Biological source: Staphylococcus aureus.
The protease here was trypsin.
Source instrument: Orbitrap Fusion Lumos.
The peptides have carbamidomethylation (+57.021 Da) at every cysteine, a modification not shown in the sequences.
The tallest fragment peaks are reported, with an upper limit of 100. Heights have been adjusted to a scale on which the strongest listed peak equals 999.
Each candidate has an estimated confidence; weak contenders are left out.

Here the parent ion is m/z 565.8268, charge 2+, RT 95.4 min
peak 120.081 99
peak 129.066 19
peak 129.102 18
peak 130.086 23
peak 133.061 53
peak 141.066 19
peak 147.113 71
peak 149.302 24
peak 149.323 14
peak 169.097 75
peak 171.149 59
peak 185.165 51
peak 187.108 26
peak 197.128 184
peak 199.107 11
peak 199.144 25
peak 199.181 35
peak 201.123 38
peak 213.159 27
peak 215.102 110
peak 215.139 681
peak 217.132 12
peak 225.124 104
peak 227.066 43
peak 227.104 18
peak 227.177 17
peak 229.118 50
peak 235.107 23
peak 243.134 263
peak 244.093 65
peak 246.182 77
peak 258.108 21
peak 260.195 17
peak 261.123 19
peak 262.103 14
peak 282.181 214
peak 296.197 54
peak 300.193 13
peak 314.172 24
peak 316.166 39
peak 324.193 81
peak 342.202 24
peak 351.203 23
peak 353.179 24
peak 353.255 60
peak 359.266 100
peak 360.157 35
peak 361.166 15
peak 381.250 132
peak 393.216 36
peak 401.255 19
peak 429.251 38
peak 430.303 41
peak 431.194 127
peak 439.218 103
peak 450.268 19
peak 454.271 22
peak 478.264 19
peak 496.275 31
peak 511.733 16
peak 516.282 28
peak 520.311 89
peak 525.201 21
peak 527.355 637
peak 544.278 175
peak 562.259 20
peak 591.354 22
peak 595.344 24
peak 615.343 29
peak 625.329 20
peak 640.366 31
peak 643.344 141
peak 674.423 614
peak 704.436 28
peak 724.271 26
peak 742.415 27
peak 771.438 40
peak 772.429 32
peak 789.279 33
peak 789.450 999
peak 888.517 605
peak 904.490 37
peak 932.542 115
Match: ELVDFPALVK
Match confidence: high, 99%
Also possible: -
Modified residues: none; Monoisotopic mass: 1129.6383 Da; Precursor error: +0.7 ppm; Share of listed intensity explained: 73%; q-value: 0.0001; Neutral mass: 1129.639 Da; Order not shown by the fragments: E1-L2
What each peak is:
789.450	y7
215.139	a2
527.355	y5
674.423	y6
888.517	y8
243.134	b2
282.181	int(PAL)
381.250	int(PALV)
431.194	int(DFPA)
215.102	int(VD)
225.124	b2-H2O
439.218	b4-H2O
359.266	y3
120.081	Imm-F
324.193	b3-H2O
246.182	y2
169.097	int(PA)
147.113	y1
185.165	int(LV-CO)
430.303	y4
771.438	y7-H2O
316.166	int(FPA)
429.251	int(FPAL)
360.157	int(DFP)
772.429	y7-NH3
213.159	int(LV)
187.108	int(VD-CO)
342.202	b3
130.086	y1-NH3
129.102	y1-H2O